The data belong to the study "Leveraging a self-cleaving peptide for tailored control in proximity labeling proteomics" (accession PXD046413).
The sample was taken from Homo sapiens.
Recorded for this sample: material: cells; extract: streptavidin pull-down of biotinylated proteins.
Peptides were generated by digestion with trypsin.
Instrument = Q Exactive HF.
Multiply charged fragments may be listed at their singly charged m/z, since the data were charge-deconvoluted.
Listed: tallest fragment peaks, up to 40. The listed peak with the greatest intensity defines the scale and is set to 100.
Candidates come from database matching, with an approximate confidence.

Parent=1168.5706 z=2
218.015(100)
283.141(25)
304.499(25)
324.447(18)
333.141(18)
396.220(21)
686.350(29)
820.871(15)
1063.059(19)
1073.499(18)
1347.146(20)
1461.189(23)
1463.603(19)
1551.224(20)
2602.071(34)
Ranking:
1) QPGSTVHGRLETTHGQTGDTTR	0.60
Precursor neutral mass: 2335.127 Da
Labelled peaks:
218.015(100) ?
283.141(25) b3
304.499(25) ?
324.447(18) ?
333.141(18) ?
396.220(21) ?
686.350(29) ?
820.871(15) ?
1063.059(19) ?
1073.499(18) y10
1347.146(20) ?
1461.189(23) ?
1463.603(19) ?
1551.224(20) ?
2602.071(34) ?